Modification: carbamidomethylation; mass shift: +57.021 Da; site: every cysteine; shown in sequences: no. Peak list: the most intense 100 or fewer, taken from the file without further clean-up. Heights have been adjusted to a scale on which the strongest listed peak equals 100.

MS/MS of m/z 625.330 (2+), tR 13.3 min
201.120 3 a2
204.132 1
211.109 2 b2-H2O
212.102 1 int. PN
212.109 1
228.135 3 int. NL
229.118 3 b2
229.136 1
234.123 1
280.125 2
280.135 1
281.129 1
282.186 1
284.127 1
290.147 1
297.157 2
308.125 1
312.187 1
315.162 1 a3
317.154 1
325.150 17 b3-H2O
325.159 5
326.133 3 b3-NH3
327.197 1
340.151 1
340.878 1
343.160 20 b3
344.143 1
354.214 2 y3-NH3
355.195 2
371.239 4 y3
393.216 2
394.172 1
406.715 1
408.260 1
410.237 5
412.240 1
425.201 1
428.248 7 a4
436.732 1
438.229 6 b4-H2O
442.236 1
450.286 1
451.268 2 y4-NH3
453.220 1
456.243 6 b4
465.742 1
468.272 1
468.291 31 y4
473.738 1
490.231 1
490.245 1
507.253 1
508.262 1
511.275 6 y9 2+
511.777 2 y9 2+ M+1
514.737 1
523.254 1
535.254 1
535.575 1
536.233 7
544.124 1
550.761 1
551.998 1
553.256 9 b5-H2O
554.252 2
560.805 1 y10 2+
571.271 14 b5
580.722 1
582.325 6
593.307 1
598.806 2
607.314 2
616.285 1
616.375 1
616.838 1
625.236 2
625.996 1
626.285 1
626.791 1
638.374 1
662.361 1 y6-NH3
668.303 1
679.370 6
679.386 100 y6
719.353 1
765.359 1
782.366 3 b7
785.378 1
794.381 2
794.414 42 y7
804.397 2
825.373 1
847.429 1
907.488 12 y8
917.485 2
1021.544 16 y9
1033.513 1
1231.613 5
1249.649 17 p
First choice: EVNLDPNPPVR
ID confidence: 99%
Modified residues: none
Chemical formula: C54H88N16O18
Calculated mass: 1248.6463 Da
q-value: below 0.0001
Species: Saccharomyces cerevisiae
Order taken from the database: P6-N7, P9-R11

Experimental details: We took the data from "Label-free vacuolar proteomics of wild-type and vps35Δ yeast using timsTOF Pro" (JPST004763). The sample was obtained from Saccharomyces cerevisiae. Isolated vacuoles digested with the iST kit; label-free DDA-PASEF on a timsTOF Pro; searched against UniProt yeast with PEAKS Studio X at 1% FDR. The digestion used trypsin. The measurements were made on timsTOF Pro.